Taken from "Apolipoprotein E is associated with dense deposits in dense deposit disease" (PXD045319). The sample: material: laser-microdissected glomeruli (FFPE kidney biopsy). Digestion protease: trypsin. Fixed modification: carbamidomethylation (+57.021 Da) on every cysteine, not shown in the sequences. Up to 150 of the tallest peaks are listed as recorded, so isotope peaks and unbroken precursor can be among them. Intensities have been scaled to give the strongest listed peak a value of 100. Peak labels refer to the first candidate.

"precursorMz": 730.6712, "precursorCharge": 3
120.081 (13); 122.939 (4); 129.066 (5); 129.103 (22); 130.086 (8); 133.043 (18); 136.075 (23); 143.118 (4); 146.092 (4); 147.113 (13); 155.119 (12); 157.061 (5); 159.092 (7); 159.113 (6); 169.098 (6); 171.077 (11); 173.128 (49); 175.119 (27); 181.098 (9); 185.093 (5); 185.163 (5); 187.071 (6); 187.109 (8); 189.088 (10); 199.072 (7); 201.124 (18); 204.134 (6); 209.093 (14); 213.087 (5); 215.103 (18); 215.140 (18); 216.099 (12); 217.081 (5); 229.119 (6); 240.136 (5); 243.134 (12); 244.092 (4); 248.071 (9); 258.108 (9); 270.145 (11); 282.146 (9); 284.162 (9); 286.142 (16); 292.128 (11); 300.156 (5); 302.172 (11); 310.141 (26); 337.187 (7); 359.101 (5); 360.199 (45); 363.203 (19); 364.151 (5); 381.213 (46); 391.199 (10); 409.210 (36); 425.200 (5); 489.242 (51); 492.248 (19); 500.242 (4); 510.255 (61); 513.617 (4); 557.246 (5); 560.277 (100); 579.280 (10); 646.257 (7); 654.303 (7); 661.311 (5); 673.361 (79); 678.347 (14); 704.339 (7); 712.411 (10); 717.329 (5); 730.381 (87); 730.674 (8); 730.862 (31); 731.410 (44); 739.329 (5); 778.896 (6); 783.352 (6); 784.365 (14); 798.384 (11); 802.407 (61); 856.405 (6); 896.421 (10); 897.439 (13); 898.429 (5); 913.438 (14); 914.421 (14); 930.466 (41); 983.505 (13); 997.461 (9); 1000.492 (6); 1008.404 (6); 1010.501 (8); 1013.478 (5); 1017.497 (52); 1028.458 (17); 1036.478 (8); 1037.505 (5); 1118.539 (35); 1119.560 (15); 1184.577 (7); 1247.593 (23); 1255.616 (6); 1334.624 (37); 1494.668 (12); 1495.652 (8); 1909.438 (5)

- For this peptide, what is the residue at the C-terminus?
  Arginine, R.

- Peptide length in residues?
  It has 20 residues.

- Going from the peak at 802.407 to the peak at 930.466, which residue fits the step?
  gap=128.059; residue=glutamine (Q); residue mass=128.059

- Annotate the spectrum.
  175.119 y1 +R, 360.199 y3 +GQ, 489.242 y4 +E, 560.277 y5 +A, 673.361 y6 +L, 337.187 y6^2+, 802.407 y7 +E, 930.466 y8 +Q, 1017.497 y9 +S, 1118.539 y10 +T, 1247.593 y11 +E, 1334.624 y12 +S, 1494.668 y13 +C, 661.311 y18^3+, 209.093 b2 +(-17.03)-QP, 310.141 b3 +T, 409.210 b4 +V, 510.255 b5 +T, 913.438 y8-17, 500.242 y9-18^2+, 292.128 b3-18, 391.199 b4-18, 492.248 b5-18, 579.280 b6-18, 678.347 b7-18, 181.098 a2, 282.146 a3, 381.213 a4, 730.674 precursor^3+, 159.113 int. SV-28, 169.098 int. SV-18, 171.077 int. TS-18, 173.128 int. TV-28, 187.071 int. EG, 187.109 int. SV, 189.088 int. TS, 199.072 int. SE-18, 201.124 int. TV, 215.140 int. EL-28, 216.099 int. SQ, 217.081 int. SE, 243.134 int. EL, 248.071 int. CS, 258.108 int. QE, 284.162 int. TVT-18, 302.172 int. TVT, 133.043 imm. C(cam)

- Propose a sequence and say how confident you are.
  1) (-17.03)-QPTVTSVCSETSQELAEGQR	0.99